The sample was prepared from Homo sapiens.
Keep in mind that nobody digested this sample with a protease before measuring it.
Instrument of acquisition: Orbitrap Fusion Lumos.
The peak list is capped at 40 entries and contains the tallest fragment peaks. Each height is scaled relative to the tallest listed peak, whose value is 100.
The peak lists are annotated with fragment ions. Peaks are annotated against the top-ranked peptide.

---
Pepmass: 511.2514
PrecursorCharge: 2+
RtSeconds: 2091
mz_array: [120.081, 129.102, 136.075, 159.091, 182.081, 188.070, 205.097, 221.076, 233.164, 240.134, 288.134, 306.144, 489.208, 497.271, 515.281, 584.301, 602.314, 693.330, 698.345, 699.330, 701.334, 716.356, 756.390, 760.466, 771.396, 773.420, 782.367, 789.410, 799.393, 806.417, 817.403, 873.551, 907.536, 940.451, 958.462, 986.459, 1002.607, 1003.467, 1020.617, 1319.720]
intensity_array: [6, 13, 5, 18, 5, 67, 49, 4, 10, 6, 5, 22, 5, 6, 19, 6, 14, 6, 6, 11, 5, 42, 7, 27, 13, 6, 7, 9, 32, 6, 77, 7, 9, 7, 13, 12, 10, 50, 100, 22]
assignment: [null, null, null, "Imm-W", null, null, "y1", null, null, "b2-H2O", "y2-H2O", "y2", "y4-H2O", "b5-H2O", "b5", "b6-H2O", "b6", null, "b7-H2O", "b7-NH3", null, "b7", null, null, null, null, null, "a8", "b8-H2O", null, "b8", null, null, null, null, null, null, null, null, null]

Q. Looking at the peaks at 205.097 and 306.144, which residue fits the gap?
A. For a gap of 101.047, the match is threonine (T), with residue mass 101.048.

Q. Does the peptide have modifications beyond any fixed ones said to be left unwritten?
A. No, none to report.

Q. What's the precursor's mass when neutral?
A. Mass (neutral) 1020.488 Da, computed as (m/z − 1.00728) × 2.

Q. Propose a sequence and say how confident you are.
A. KEGSLSNTW
Probability correct: 0.99

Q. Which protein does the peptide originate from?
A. Protein lin-9 homolog (LIN9, Q5TKA1), residues 21 to 29.

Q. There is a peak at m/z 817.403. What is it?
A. The peak at m/z 817.403 comes from b8, that is, the first 8 residues (KEGSLSNT), charge 1+.

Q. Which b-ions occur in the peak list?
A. b5, b6, b7 and b8.

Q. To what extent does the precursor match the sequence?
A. theoretical_mz=511.2511; error=+0.6 ppm.